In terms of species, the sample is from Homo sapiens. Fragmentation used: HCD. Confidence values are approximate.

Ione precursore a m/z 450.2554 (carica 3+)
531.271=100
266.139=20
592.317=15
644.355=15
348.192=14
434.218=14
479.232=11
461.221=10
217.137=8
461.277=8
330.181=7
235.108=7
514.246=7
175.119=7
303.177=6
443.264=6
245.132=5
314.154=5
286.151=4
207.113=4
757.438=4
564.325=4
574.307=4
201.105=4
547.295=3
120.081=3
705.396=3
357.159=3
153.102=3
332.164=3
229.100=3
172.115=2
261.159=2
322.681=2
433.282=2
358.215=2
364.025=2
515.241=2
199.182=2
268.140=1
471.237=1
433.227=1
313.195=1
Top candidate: MISFLILPMQR 85%; else MLSFLILPMQR 15%
Mods: none
Formula: C62H105N15O14S2
Precursor error: +2.7 ppm
Backbone bonds with an ion: 9 of 10
Precursor neutral mass: 1347.744 Da
Order not shown by the fragments: M1-I2
Marked peaks (top candidate): [(175.119, "y1 +R"), (303.177, "y2 +Q"), (434.218, "y3 +M"), (531.271, "y4 +P"), (266.139, "y4 2+"), (644.355, "y5 +L"), (322.681, "y5 2+"), (757.438, "y6 +I"), (245.132, "b2 +MI"), (332.164, "b3 +S"), (479.232, "b4 +F"), (592.317, "b5 +L"), (705.396, "b6 +I"), (286.151, "y2-NH3"), (514.246, "y4-NH3"), (314.154, "b3-H2O"), (461.221, "b4-H2O"), (574.307, "b5-H2O"), (217.137, "a2"), (564.325, "a5"), (201.105, "int(PM-CO)"), (207.113, "int(SF-CO)"), (229.100, "int(PM)"), (235.108, "int(SF)"), (261.159, "int(FL)"), (330.181, "int(ISF-H2O)"), (348.192, "int(ISF)"), (357.159, "int(PMQ)"), (461.277, "int(ISFL)"), (120.081, "imm(F)")]